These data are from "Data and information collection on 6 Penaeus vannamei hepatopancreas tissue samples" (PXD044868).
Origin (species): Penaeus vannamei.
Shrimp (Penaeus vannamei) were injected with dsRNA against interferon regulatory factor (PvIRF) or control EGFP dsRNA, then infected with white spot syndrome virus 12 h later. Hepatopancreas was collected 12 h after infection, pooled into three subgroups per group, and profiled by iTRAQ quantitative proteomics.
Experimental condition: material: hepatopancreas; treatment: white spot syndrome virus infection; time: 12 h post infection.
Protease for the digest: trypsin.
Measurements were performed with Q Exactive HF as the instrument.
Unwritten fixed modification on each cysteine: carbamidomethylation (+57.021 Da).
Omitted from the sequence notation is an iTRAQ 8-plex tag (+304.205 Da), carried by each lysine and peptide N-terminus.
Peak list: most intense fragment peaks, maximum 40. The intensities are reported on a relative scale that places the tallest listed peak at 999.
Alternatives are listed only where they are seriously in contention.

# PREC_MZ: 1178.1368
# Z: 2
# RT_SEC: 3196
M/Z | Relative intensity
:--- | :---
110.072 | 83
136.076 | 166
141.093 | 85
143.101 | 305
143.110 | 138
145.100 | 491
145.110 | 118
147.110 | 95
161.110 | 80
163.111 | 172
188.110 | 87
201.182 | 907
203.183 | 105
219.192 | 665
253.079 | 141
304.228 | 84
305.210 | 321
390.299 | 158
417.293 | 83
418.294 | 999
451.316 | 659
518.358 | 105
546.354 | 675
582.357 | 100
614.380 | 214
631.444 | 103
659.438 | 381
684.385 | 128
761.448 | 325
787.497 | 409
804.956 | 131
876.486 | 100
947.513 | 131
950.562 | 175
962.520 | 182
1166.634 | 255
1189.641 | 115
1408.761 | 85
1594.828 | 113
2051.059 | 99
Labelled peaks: 451.316 y1 +K | 614.380 y2 +Y | 761.448 y3 +F | 947.513 y5 +AD | 1189.641 y7 +LE | 418.294 b1 +L | 546.354 b2 +Q | 659.438 b3 +L | 787.497 b4 +Q | 950.562 b5 +Y | 1166.634 b7 +TD | 1408.761 b9 +LE | 1594.828 b11 +AD | 390.299 a1 | 518.358 a2 | 631.444 a3 | 136.076 immonium Y | 305.210 whole tag
Suggested sequence: LQLQYTDLEADFYK (secure)
Chemical formula: C95[13C]14H167N23[15N]2O32
Theoretical neutral mass: 2354.2619 Da
Precursor error: -1.2 ppm
Matched intensity: 55%
Bond coverage: 10 of 13
From protein: Nucleosome assembly protein 1-like 4 (C7M84_011268, A0A423T1L6)
Location: 42-55
Organism: Penaeus vannamei
Observed mass: 2354.259 Da